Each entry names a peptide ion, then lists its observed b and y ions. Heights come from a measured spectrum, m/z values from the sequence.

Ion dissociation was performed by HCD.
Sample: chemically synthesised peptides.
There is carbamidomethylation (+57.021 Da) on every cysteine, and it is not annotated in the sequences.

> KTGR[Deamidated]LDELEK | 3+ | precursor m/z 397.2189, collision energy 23
• mz=633.3090, RelativeIntensity=100, label=y5+
• mz=518.2820, RelativeIntensity=62, label=y4+
• mz=389.2395, RelativeIntensity=54, label=y3+
• mz=147.1128, RelativeIntensity=29, label=y1+
• mz=276.1554, RelativeIntensity=27, label=y2+
• mz=746.3931, RelativeIntensity=17, label=y6+
• mz=373.7002, RelativeIntensity=16, label=y6++
• mz=317.1581, RelativeIntensity=10, label=y5++
• mz=444.2565, RelativeIntensity=10, label=b4+
• mz=230.1499, RelativeIntensity=6, label=b2+
• mz=222.6319, RelativeIntensity=4, label=b4++
• mz=195.1234, RelativeIntensity=3, label=y3++
• mz=672.3675, RelativeIntensity=3, label=b6+
• mz=801.4101, RelativeIntensity=3, label=b7+
• mz=287.1714, RelativeIntensity=2, label=b3+
• mz=557.3406, RelativeIntensity=2, label=b5+

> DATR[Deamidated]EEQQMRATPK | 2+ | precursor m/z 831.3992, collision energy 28
• mz=244.1656, RelativeIntensity=100, label=y2+
• mz=1217.5942, RelativeIntensity=43, label=y10+
• mz=1418.6328, RelativeIntensity=42, label=b12+
• mz=1088.5518, RelativeIntensity=24, label=y9+
• mz=959.5091, RelativeIntensity=20, label=y8+
• mz=773.8857, RelativeIntensity=18, label=y13++
• mz=288.1190, RelativeIntensity=17, label=b3+
• mz=738.3672, RelativeIntensity=16, label=y12++
• mz=187.0713, RelativeIntensity=13, label=b2+
• mz=703.3920, RelativeIntensity=12, label=y6+
• mz=572.3515, RelativeIntensity=11, label=y5+
• mz=345.2133, RelativeIntensity=10, label=y3+
• mz=687.8433, RelativeIntensity=10, label=y11++
• mz=147.1128, RelativeIntensity=5, label=y1+
• mz=574.2467, RelativeIntensity=4, label=b5+
• mz=609.3008, RelativeIntensity=4, label=y10++
• mz=416.2504, RelativeIntensity=3, label=y4+
• mz=623.7776, RelativeIntensity=3, label=b10++
• mz=659.2962, RelativeIntensity=3, label=b11++
• mz=709.8201, RelativeIntensity=3, label=b12++
• mz=1317.5852, RelativeIntensity=3, label=b11+

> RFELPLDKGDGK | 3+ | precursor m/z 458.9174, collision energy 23
• mz=546.3035, RelativeIntensity=100, label=b4+
• mz=586.3090, RelativeIntensity=81, label=b10++
• mz=204.1343, RelativeIntensity=41, label=y2+
• mz=415.2243, RelativeIntensity=39, label=y8++
• mz=433.2194, RelativeIntensity=36, label=b3+
• mz=619.3046, RelativeIntensity=36, label=y6+
• mz=376.1827, RelativeIntensity=21, label=y4+
• mz=322.1818, RelativeIntensity=20, label=b5++
• mz=871.4672, RelativeIntensity=18, label=b7+
• mz=732.3887, RelativeIntensity=14, label=y7+
• mz=252.6425, RelativeIntensity=13, label=y5++
• mz=471.7664, RelativeIntensity=13, label=y9++
• mz=829.4414, RelativeIntensity=13, label=y8+
• mz=504.2776, RelativeIntensity=11, label=y5+
• mz=756.4403, RelativeIntensity=11, label=b6+
• mz=310.1559, RelativeIntensity=7, label=y6++
• mz=147.1128, RelativeIntensity=6, label=y1+
• mz=614.8196, RelativeIntensity=6, label=b11++
• mz=319.1612, RelativeIntensity=3, label=y3+
• mz=273.6554, RelativeIntensity=2, label=b4++
• mz=304.1768, RelativeIntensity=2, label=b2+
• mz=528.7955, RelativeIntensity=2, label=b9++
• mz=536.2877, RelativeIntensity=2, label=y10++
• mz=609.8219, RelativeIntensity=2, label=y11++

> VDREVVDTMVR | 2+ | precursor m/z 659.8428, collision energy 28
• mz=552.7952, RelativeIntensity=100, label=y9++
• mz=506.2755, RelativeIntensity=73, label=y4+
• mz=813.4101, RelativeIntensity=68, label=b7+
• mz=175.1190, RelativeIntensity=17, label=y1+
• mz=1144.5667, RelativeIntensity=15, label=b10+
• mz=948.4819, RelativeIntensity=13, label=y8+
• mz=1045.4983, RelativeIntensity=12, label=b9+
• mz=720.3709, RelativeIntensity=10, label=y6+
• mz=371.2037, RelativeIntensity=9, label=b3+
• mz=819.4393, RelativeIntensity=9, label=y7+
• mz=621.3025, RelativeIntensity=7, label=y5+
• mz=599.3148, RelativeIntensity=6, label=b5+
• mz=914.4578, RelativeIntensity=4, label=b8+
• mz=457.7325, RelativeIntensity=3, label=b8++
• mz=500.2463, RelativeIntensity=2, label=b4+

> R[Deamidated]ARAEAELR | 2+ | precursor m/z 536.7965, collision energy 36
• mz=288.2030, RelativeIntensity=100, label=y2+
• mz=175.1190, RelativeIntensity=72, label=y1+
• mz=785.3900, RelativeIntensity=33, label=b7+
• mz=488.2827, RelativeIntensity=15, label=y4+
• mz=688.3624, RelativeIntensity=13, label=y6+
• mz=898.4741, RelativeIntensity=6, label=b8+
• mz=417.2456, RelativeIntensity=5, label=y3+
• mz=617.3253, RelativeIntensity=5, label=y5+
• mz=585.3104, RelativeIntensity=4, label=b5+

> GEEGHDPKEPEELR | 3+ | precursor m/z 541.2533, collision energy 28
• mz=499.2693, RelativeIntensity=100, label=y8++
• mz=625.2213, RelativeIntensity=81, label=b6+
• mz=643.3409, RelativeIntensity=49, label=y5+
• mz=772.3835, RelativeIntensity=24, label=y6+
• mz=322.1741, RelativeIntensity=21, label=y5++
• mz=718.3442, RelativeIntensity=19, label=y12++
• mz=288.2030, RelativeIntensity=10, label=y2+
• mz=490.2094, RelativeIntensity=10, label=b9++
• mz=653.8229, RelativeIntensity=10, label=y11++
• mz=187.0713, RelativeIntensity=8, label=b2+
• mz=450.7429, RelativeIntensity=7, label=y7++
• mz=997.5313, RelativeIntensity=7, label=y8+
• mz=510.1943, RelativeIntensity=5, label=b5+
• mz=546.2882, RelativeIntensity=5, label=y4+
• mz=175.1190, RelativeIntensity=4, label=y1+
• mz=900.4785, RelativeIntensity=4, label=y7+
• mz=979.4116, RelativeIntensity=4, label=b9+
• mz=425.6881, RelativeIntensity=2, label=b8++
• mz=556.7828, RelativeIntensity=2, label=y9++
• mz=850.3690, RelativeIntensity=2, label=b8+
• mz=667.7784, RelativeIntensity=1, label=b12++

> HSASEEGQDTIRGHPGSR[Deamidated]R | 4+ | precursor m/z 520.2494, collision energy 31
• mz=287.1588, RelativeIntensity=100, label=y5++
• mz=626.8289, RelativeIntensity=37, label=y11++
• mz=753.3400, RelativeIntensity=36, label=b14++
• mz=573.3104, RelativeIntensity=28, label=y5+
• mz=225.0982, RelativeIntensity=27, label=b2+
• mz=719.3689, RelativeIntensity=25, label=y13++
• mz=512.2100, RelativeIntensity=21, label=b5+
• mz=569.3154, RelativeIntensity=18, label=y10++
• mz=476.2576, RelativeIntensity=17, label=y4+
• mz=641.2526, RelativeIntensity=12, label=b6+
• mz=783.8902, RelativeIntensity=12, label=y14++
• mz=175.1190, RelativeIntensity=11, label=y1+
• mz=647.6438, RelativeIntensity=10, label=y18+++
• mz=690.8582, RelativeIntensity=10, label=y12++
• mz=684.8105, RelativeIntensity=9, label=b13++
• mz=891.9275, RelativeIntensity=9, label=y16++
• mz=594.9541, RelativeIntensity=8, label=y16+++
• mz=618.6331, RelativeIntensity=8, label=y17+++
• mz=383.1674, RelativeIntensity=7, label=b4+
• mz=479.9150, RelativeIntensity=7, label=y13+++
• mz=296.1353, RelativeIntensity=5, label=b3+
• mz=379.8794, RelativeIntensity=5, label=y10+++
• mz=419.2361, RelativeIntensity=5, label=y3+
• mz=518.7916, RelativeIntensity=5, label=y9++
• mz=698.2740, RelativeIntensity=5, label=b7+
• mz=848.4115, RelativeIntensity=5, label=y15++
• mz=321.1299, RelativeIntensity=4, label=b6++
• mz=502.5624, RelativeIntensity=4, label=b14+++
• mz=522.9293, RelativeIntensity=4, label=y14+++
• mz=349.6407, RelativeIntensity=3, label=b7++
• mz=460.9079, RelativeIntensity=3, label=y12+++
• mz=565.9434, RelativeIntensity=3, label=y15+++
• mz=941.3596, RelativeIntensity=3, label=b9+
• mz=462.2495, RelativeIntensity=2, label=y8++
• mz=553.9205, RelativeIntensity=2, label=b16+++
• mz=656.2998, RelativeIntensity=2, label=b12++
• mz=767.3907, RelativeIntensity=2, label=y7+
• mz=826.3326, RelativeIntensity=2, label=b8+
• mz=1368.6139, RelativeIntensity=2, label=b13+

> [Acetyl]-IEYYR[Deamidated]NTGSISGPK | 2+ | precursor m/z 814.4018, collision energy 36
• mz=285.1445, RelativeIntensity=100, label=b2+
• mz=860.4472, RelativeIntensity=73, label=y9+
• mz=388.2191, RelativeIntensity=42, label=y4+
• mz=645.3566, RelativeIntensity=33, label=y7+
• mz=746.4043, RelativeIntensity=30, label=y8+
• mz=301.1870, RelativeIntensity=27, label=y3+
• mz=448.2078, RelativeIntensity=21, label=b3+
• mz=244.1656, RelativeIntensity=14, label=y2+
• mz=501.3031, RelativeIntensity=12, label=y5+
• mz=588.3351, RelativeIntensity=10, label=y6+
• mz=1180.5957, RelativeIntensity=8, label=y11+
• mz=1017.5323, RelativeIntensity=6, label=y10+
• mz=147.1128, RelativeIntensity=4, label=y1+

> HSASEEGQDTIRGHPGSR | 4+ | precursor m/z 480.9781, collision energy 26
• mz=548.2863, RelativeIntensity=100, label=y10++
• mz=208.6162, RelativeIntensity=94, label=y4++
• mz=640.8264, RelativeIntensity=72, label=y12++
• mz=512.2100, RelativeIntensity=44, label=b5+
• mz=416.2252, RelativeIntensity=41, label=y4+
• mz=753.3400, RelativeIntensity=38, label=b14++
• mz=490.7729, RelativeIntensity=35, label=y9++
• mz=612.3156, RelativeIntensity=31, label=y11++
• mz=427.5533, RelativeIntensity=26, label=y12+++
• mz=705.3477, RelativeIntensity=25, label=y13++
• mz=225.0982, RelativeIntensity=17, label=b2+
• mz=502.5624, RelativeIntensity=17, label=b14+++
• mz=641.2526, RelativeIntensity=14, label=b6+
• mz=383.1674, RelativeIntensity=13, label=b4+
• mz=319.1725, RelativeIntensity=12, label=y3+
• mz=813.3849, RelativeIntensity=12, label=y15++
• mz=542.5924, RelativeIntensity=11, label=y15+++
• mz=595.2821, RelativeIntensity=11, label=y17+++
• mz=698.2740, RelativeIntensity=11, label=b7+
• mz=769.8690, RelativeIntensity=10, label=y14++
• mz=566.2714, RelativeIntensity=9, label=y16+++
• mz=321.1299, RelativeIntensity=8, label=b6++
• mz=327.5177, RelativeIntensity=8, label=y9+++
• mz=349.6407, RelativeIntensity=8, label=b7++
• mz=408.5462, RelativeIntensity=7, label=y11+++
• mz=440.2490, RelativeIntensity=7, label=y8++
• mz=470.5675, RelativeIntensity=7, label=y13+++
• mz=684.8105, RelativeIntensity=7, label=b13++
• mz=296.1353, RelativeIntensity=6, label=b3+
• mz=365.8600, RelativeIntensity=5, label=y10+++
• mz=383.7070, RelativeIntensity=3, label=y7++
• mz=941.3596, RelativeIntensity=3, label=b9+
• mz=826.3326, RelativeIntensity=2, label=b8+
• mz=175.1190, RelativeIntensity=1, label=y1+
• mz=256.6086, RelativeIntensity=1, label=b5++
• mz=262.1510, RelativeIntensity=1, label=y2+
• mz=513.5817, RelativeIntensity=1, label=y14+++

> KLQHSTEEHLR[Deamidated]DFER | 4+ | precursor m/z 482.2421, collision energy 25
• mz=566.2569, RelativeIntensity=100, label=y4+
• mz=599.9553, RelativeIntensity=60, label=y14+++
• mz=545.7675, RelativeIntensity=54, label=b9++
• mz=254.1555, RelativeIntensity=40, label=b4++
• mz=710.3286, RelativeIntensity=35, label=y11++
• mz=666.8126, RelativeIntensity=34, label=y10++
• mz=418.7167, RelativeIntensity=29, label=y6++
• mz=507.3038, RelativeIntensity=28, label=b4+
• mz=451.2299, RelativeIntensity=25, label=y3+
• mz=723.3420, RelativeIntensity=20, label=y5+
• mz=477.2380, RelativeIntensity=18, label=b8++
• mz=175.1190, RelativeIntensity=16, label=y1+
• mz=297.6715, RelativeIntensity=16, label=b5++
• mz=364.1807, RelativeIntensity=16, label=b9+++
• mz=487.2462, RelativeIntensity=15, label=y7++
• mz=473.8882, RelativeIntensity=11, label=y11+++
• mz=551.7675, RelativeIntensity=11, label=y8++
• mz=616.2888, RelativeIntensity=11, label=y9++
• mz=519.5745, RelativeIntensity=9, label=y12+++
• mz=401.8754, RelativeIntensity=8, label=b10+++
• mz=454.2371, RelativeIntensity=8, label=b11+++
• mz=602.3094, RelativeIntensity=8, label=b10++
• mz=778.8580, RelativeIntensity=8, label=y12++
• mz=836.4261, RelativeIntensity=7, label=y6+
• mz=953.4687, RelativeIntensity=7, label=b8+
• mz=412.7167, RelativeIntensity=4, label=b7++
• mz=562.2606, RelativeIntensity=4, label=y13+++
• mz=304.1616, RelativeIntensity=3, label=y2+
• mz=362.1747, RelativeIntensity=3, label=y5++
• mz=370.2449, RelativeIntensity=3, label=b3+
• mz=492.5794, RelativeIntensity=3, label=b12+++
• mz=242.1863, RelativeIntensity=2, label=b2+
• mz=348.1954, RelativeIntensity=2, label=b6++
• mz=444.8775, RelativeIntensity=2, label=y10+++

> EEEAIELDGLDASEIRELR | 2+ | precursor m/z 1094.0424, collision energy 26
• mz=629.8411, RelativeIntensity=100, label=y11++
• mz=973.5425, RelativeIntensity=54, label=y8+
• mz=1258.6750, RelativeIntensity=40, label=y11+
• mz=929.4099, RelativeIntensity=30, label=b8+
• mz=964.9998, RelativeIntensity=20, label=y17++
• mz=900.4785, RelativeIntensity=19, label=y16++
• mz=1214.5424, RelativeIntensity=19, label=b11+
• mz=288.2030, RelativeIntensity=16, label=y2+
• mz=743.8966, RelativeIntensity=16, label=y13++
• mz=1029.5211, RelativeIntensity=13, label=y18++
• mz=572.2562, RelativeIntensity=8, label=b5+
• mz=175.1190, RelativeIntensity=7, label=y1+
• mz=701.2988, RelativeIntensity=4, label=b6+
• mz=814.3829, RelativeIntensity=4, label=b7+
• mz=1099.5154, RelativeIntensity=4, label=b10+
• mz=686.4308, RelativeIntensity=3, label=y5+
• mz=1899.8818, RelativeIntensity=3, label=b17+